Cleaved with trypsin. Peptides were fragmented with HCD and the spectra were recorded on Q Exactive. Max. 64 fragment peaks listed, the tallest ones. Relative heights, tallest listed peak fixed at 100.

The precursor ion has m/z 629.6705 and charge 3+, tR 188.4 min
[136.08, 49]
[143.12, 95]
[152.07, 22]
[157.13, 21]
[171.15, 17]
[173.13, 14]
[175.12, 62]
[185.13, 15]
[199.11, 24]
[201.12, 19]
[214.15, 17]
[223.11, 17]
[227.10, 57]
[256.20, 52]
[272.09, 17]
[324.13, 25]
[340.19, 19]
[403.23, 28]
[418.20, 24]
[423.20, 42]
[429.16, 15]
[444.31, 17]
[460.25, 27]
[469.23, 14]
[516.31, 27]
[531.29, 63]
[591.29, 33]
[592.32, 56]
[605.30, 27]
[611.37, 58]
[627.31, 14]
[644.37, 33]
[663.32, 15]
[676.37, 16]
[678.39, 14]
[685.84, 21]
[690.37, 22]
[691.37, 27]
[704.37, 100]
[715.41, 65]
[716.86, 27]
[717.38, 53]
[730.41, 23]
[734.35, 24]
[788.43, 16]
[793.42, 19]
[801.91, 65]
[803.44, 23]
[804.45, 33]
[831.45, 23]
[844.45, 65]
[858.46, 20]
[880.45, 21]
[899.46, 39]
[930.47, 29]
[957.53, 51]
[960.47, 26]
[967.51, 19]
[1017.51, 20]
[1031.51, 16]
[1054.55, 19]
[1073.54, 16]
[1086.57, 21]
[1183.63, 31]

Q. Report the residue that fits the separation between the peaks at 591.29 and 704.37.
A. A residue mass of 113.08, that of leucine or isoleucine (L/I), matches the observed gap of 113.08.

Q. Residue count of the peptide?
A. Peptide length = 17 residues.

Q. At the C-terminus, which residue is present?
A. Arginine (R).

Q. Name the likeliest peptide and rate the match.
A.
1. GHEVPALPELEAQIVER | 0.99

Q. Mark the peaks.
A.
| m/z | ion |
|---|---|
| 175.12 | y1 |
| 324.13 | b3 |
| 340.19 | int(LPE) |
| 403.23 | y3 |
| 423.20 | b4 |
| 469.23 | int(PELE) |
| 516.31 | y4 |
| 591.29 | b6 |
| 592.32 | y10^2 |
| 644.37 | y5 |
| 676.37 | a7 |
| 704.37 | b7 |
| 715.41 | y6 |
| 844.45 | y7 |
| 930.47 | b9 |
| 957.53 | y8 |
| 1086.57 | y9 |
| 1183.63 | y10 |

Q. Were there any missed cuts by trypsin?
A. Missed cleavages: none.